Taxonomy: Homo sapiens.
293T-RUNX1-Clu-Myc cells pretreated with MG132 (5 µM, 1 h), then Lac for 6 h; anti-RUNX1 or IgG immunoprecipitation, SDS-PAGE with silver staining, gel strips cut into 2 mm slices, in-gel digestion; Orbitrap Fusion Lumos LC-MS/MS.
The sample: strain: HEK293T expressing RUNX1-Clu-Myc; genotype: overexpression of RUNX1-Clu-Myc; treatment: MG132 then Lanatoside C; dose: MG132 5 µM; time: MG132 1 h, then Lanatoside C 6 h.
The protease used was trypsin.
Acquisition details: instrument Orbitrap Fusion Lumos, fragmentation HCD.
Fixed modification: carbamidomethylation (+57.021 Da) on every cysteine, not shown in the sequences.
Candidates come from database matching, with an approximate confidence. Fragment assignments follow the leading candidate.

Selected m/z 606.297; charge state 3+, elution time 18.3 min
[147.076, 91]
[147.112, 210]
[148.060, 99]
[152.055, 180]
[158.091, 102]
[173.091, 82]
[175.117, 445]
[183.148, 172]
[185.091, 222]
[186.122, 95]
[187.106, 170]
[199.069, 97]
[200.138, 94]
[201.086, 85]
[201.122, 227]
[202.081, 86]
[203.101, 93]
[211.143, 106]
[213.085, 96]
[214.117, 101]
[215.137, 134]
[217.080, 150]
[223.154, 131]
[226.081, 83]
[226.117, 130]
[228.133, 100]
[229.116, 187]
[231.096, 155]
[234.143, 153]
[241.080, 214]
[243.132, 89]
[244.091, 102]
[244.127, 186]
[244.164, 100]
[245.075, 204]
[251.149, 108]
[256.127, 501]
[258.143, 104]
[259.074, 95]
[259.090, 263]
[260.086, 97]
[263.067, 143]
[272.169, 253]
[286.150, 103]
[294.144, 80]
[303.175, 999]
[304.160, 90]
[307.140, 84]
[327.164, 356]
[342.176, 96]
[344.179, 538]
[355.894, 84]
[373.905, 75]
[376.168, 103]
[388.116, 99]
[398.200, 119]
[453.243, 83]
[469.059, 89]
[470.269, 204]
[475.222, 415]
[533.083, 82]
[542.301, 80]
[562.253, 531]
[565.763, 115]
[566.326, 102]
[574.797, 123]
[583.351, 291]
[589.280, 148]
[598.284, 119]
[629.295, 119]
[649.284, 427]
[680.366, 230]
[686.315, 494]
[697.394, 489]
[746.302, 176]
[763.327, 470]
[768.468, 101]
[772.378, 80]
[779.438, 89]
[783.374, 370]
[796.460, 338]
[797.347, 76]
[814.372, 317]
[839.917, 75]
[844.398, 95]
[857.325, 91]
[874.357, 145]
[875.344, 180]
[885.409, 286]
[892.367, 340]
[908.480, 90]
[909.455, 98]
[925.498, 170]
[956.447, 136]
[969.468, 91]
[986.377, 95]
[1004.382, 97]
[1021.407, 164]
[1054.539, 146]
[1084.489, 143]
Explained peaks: 175.12 [y1]; 303.18 [y2]; 475.22 [y4]; 562.25 [y5]; 649.28 [y6]; 763.33 [y7]; 892.37 [y8]; 1021.41 [y9]; 470.27 [b4]; 583.35 [b5]; 697.39 [b6]; 796.46 [b7]; 925.50 [b8]; 1054.54 [b9]; 158.09 [y1-NH3]; 286.15 [y2-NH3]; 746.30 [y7-NH3]; 874.36 [y8-H2O]; 875.34 [y8-NH3]; 1004.38 [y9-NH3]; 453.24 [b4-NH3]; 566.33 [b5-NH3]; 680.37 [b6-NH3]; 779.44 [b7-NH3]; 908.48 [b8-NH3]; 768.47 [a7]; 260.09 [int. SGD]; 342.18 [int. INN]
Putative peptide: KINNLNVEENSSGDQR (secure, 99%)
Modified residues: none
Formula: C72H121N25O30
Matched intensity: 40%
Backbone bonds with an ion: 11 of 15
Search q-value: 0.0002
Order not fixed by the main ion series: K1-N4, G13-D14